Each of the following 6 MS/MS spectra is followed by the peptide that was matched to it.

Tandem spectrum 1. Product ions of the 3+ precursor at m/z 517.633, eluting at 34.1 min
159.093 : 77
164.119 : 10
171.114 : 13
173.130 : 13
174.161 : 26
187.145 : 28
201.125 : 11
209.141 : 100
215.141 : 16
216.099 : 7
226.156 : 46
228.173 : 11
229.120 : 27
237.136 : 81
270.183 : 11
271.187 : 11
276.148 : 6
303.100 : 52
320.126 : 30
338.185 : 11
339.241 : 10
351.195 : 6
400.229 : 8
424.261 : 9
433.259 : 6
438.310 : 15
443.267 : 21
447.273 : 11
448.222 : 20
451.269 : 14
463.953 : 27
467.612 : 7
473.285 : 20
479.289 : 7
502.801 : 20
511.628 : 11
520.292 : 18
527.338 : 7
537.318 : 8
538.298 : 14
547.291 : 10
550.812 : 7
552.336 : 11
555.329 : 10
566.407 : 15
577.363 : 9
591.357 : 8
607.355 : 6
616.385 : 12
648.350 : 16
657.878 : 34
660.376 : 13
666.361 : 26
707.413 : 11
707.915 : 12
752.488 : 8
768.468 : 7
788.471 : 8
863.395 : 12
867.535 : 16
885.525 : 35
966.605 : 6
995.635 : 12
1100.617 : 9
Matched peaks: y2 320.13 | y3 448.22 | y4 547.29 | y5 660.38 | y6 788.47 | y7 885.53 | y7++ 443.27 | y9 1100.62 | y9++ 550.81 | y10++ 607.36 | y11++ 657.88 | y12++ 707.41 | b2 237.14 | b3 338.19 | b4 451.27 | b5 538.30 | b6 666.36 | b9++ 502.80 | b10++ 552.34 | b11++ 616.39 | y3-NH3++ 216.10 | b4-H2O 433.26 | b5-H2O 520.29 | b6-H2O 648.35 | a2 209.14 | parent-H2O+++ 511.63 | VT-CO internal 173.13 | TL-CO internal 187.15 | VT internal 201.13 | TL internal 215.14 | PK internal 226.16 | VK internal 228.17 | PKI internal 339.24 | PKIV internal 438.31 | IVKW internal 527.34 | PKIVK internal 566.41 | PKIVKW internal 752.49 | W immonium 159.09 | y12++ 13C 707.92
Leading candidate: HVTLSQPKIVKWD (confident)
Mods: none; Taxon: Homo sapiens

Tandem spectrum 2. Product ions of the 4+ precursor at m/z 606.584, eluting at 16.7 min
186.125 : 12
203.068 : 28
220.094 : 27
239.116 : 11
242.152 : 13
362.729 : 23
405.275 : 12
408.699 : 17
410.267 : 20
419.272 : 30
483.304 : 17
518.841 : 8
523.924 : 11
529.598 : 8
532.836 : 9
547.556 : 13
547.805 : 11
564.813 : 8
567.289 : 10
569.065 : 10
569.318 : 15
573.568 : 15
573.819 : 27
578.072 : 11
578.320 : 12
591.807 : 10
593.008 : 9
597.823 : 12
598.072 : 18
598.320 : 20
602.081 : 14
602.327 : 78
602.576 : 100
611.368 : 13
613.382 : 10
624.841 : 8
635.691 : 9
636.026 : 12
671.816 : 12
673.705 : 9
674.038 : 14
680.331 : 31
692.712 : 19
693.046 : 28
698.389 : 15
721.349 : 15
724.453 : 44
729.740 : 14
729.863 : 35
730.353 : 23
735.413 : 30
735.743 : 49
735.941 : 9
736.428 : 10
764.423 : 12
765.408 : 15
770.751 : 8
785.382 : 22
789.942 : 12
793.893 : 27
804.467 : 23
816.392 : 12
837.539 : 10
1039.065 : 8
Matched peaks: y2 220.09 | y8 816.39 | y8++ 408.70 | y12++ 680.33 | y13++ 729.86 | y14++ 793.89 | y14+++ 529.60 | y15+++ 567.29 | y20+++ 770.75 | b2 242.15 | b6 724.45 | b6++ 362.73 | b7 837.54 | b7++ 419.27 | b8++ 483.30 | b9++ 532.84 | b12++ 735.94 | b13++ 804.47 | b16+++ 635.69 | b17+++ 673.71 | b18+++ 692.71 | b19+++ 735.41 | b20+++ 764.42 | y2-NH3 203.07 | y12-NH3++ 671.82 | y13-NH3++ 721.35 | y14-NH3++ 785.38 | b7-H2O++ 410.27 | parent-H2O++++ 602.08 | parent-NH3++++ 602.33 | GK internal 186.13 | parent-NH3++++ 13C 602.58 | b16+++ 13C 636.03 | b17+++ 13C 674.04 | b18+++ 13C 693.05 | b19+++ 13C 735.74
Leading candidate: IQRTPKIQVYSRHPAENGKSN (confident)
Mods: none; Taxon: Homo sapiens

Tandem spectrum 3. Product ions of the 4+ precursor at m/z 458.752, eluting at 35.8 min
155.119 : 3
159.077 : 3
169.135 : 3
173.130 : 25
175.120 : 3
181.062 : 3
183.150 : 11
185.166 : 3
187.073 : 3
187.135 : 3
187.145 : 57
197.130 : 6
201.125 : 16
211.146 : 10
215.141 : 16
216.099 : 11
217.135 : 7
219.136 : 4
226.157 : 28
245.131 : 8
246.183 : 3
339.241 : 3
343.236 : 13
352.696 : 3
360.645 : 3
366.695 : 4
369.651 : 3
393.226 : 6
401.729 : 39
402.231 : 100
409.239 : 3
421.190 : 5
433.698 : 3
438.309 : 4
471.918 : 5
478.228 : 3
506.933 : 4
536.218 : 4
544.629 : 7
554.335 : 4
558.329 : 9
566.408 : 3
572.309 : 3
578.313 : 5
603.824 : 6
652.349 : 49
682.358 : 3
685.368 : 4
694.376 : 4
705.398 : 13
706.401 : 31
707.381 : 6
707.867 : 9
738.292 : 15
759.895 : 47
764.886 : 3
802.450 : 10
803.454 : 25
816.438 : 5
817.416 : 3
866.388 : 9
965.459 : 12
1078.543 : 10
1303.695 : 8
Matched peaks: y3 421.19 | y4 536.22 | y5 738.29 | y5++ 369.65 | y6 866.39 | y6++ 433.70 | y7 965.46 | y8 1078.54 | y9++ 603.82 | y10 1303.70 | y10++ 652.35 | y12++ 759.90 | y12+++ 506.93 | y13++ 816.44 | y13+++ 544.63 | y14+++ 578.31 | b2 201.13 | b12++ 706.40 | y5-H2O++ 360.65 | y11-H2O++ 707.38 | y11-NH3++ 707.87 | a2 173.13 | PKI internal 339.24 | PKIV internal 438.31 | PKIVK internal 566.41
Leading candidate: VTLSQPKIVKW(+15.99)DRDM (probable)
Mods: oxidation on W11; Taxon: Homo sapiens

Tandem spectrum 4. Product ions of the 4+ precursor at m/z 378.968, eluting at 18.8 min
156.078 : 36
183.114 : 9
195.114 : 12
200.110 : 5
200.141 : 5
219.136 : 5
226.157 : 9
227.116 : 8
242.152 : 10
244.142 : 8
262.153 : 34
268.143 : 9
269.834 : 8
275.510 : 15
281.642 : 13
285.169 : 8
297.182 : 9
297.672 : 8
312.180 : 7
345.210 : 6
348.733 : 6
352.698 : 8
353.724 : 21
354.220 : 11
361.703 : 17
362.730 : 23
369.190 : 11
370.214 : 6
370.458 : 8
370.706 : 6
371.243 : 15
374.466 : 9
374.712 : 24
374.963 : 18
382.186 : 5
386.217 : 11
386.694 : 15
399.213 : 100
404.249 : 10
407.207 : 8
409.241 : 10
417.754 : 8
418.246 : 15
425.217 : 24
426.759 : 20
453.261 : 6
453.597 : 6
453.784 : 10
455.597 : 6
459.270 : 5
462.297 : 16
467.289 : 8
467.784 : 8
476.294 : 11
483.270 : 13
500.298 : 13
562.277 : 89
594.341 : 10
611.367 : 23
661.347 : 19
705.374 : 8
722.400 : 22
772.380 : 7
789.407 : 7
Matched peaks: y1 156.08 | y2 312.18 | y3 399.21 | y3++ 200.11 | y4 562.28 | y4++ 281.64 | y5 661.35 | y6 789.41 | b2 285.17 | b3 386.22 | b4 483.27 | b5 611.37 | b6++ 362.73 | b7++ 426.76 | b8++ 476.29 | b11+++ 453.26 | y3-NH3 382.19 | y6-NH3 772.38 | y6-NH3++ 386.69 | b2-NH3 268.14 | b3-NH3 369.19 | b5-NH3 594.34 | b5-H2O++ 297.18 | b5-NH3++ 297.67 | b6-H2O++ 353.72 | b6-NH3++ 354.22 | b7-H2O++ 417.75 | b7-NH3++ 418.25 | b8-H2O++ 467.29 | b8-NH3++ 467.78 | parent-H2O++++ 374.47 | parent-NH3++++ 374.71 | PK internal 226.16 | IQ internal 242.15 | SR internal 244.14 | YSR internal 407.21 | parent-NH3++++ 13C 374.96 | b11+++ 13C 453.60
Leading candidate: QRTPKIQVYSRH (confident)
Mods: none; Taxon: Homo sapiens

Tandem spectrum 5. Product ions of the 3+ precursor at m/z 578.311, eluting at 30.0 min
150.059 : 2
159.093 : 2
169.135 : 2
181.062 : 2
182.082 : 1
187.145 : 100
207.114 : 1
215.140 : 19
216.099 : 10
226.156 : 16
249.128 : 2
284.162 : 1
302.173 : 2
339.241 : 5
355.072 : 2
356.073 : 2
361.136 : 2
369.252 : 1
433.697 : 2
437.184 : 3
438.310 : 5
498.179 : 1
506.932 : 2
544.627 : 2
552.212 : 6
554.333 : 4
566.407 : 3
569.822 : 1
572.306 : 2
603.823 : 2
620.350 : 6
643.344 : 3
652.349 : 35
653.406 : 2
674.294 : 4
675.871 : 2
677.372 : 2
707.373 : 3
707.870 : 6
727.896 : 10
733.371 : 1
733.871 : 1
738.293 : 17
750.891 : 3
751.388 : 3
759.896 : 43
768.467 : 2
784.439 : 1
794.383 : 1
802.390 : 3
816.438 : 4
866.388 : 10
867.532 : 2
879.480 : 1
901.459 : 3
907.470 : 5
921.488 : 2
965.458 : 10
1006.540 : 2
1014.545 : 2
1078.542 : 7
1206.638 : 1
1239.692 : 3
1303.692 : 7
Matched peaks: y3 437.18 | y4 552.21 | y5 738.29 | y6 866.39 | y6++ 433.70 | y7 965.46 | y8 1078.54 | y9 1206.64 | y9++ 603.82 | y10 1303.69 | y10++ 652.35 | y12++ 759.90 | y12+++ 506.93 | y13++ 816.44 | y13+++ 544.63 | b2 215.14 | b3 302.17 | b7 768.47 | b8 867.53 | b13++ 784.44 | y5-CH4SO 674.29 | y5-NH3++ 361.14 | y6-CH4SO 802.39 | y7-CH4SO 901.46 | y8-CH4SO 1014.55 | y10-CH4SO 1239.69 | y10-CH4SO++ 620.35 | y10-H2O++ 643.34 | y11-H2O++ 707.37 | y11-NH3++ 707.87 | y12-CH4SO++ 727.90 | y12-H2O++ 750.89 | y12-NH3++ 751.39 | b3-H2O 284.16 | a2 187.15 | parent-H2O+++ 572.31 | SQ internal 216.10 | PK internal 226.16 | PKI internal 339.24 | PKIV internal 438.31 | PKIVK internal 566.41 | W immonium 159.09
Leading candidate: TLSQPKIVKWDRDM(+15.99) (confident)
Mods: oxidation on M14; Taxon: Homo sapiens

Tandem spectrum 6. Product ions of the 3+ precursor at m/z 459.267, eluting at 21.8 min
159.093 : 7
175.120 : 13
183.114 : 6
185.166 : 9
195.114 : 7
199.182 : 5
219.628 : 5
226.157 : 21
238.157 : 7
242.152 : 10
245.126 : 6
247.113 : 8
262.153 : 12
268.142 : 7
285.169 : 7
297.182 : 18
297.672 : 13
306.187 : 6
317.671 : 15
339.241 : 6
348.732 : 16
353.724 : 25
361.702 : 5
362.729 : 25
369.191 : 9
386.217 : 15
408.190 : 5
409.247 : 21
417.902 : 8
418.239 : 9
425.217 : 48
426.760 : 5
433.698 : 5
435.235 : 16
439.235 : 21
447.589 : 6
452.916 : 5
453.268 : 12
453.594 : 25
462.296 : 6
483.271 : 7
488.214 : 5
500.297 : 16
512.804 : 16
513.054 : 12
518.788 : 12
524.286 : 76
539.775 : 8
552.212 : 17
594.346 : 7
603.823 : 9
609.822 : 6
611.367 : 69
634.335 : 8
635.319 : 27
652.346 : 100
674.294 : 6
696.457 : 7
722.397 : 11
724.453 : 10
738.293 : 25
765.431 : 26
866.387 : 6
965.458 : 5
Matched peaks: y1 175.12 | y2 262.15 | y3 425.22 | y4 524.29 | y5 652.35 | y6 765.43 | b2 285.17 | b3 386.22 | b4 483.27 | b5 611.37 | b5++ 306.19 | b6 724.45 | b6++ 362.73 | b7++ 426.76 | y2-NH3 245.13 | y3-NH3 408.19 | y5-H2O 634.34 | y5-NH3 635.32 | y5-H2O++ 317.67 | b2-NH3 268.14 | b3-NH3 369.19 | b5-H2O++ 297.18 | b5-NH3++ 297.67 | b6-H2O++ 353.72 | a6 696.46 | parent-H2O+++ 453.27 | parent-NH3+++ 453.59 | PK internal 226.16 | IQ internal 242.15 | PKI internal 339.24
Leading candidate: QRTPKIQVYSR (confident)
Mods: none; Taxon: Homo sapiens

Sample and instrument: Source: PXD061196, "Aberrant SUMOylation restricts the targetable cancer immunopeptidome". Taxon: Homo sapiens. The study asks how aberrant SUMOylation shapes the HLA class-I immunopeptidome of lymphoma and other cancer cells. A panel of lymphoma cell lines was profiled by HLA-I ligandomics, and selected lines were treated with the SUMOylation inhibitor subasumstat (TAK-981), IFN-gamma or both. This deposit holds a single HLA class-I ligand run from one untreated panel cell line. Keep in mind that nobody digested this sample with a protease before measuring it. The mass spectrometer used was Q Exactive, with HCD as the fragmentation method.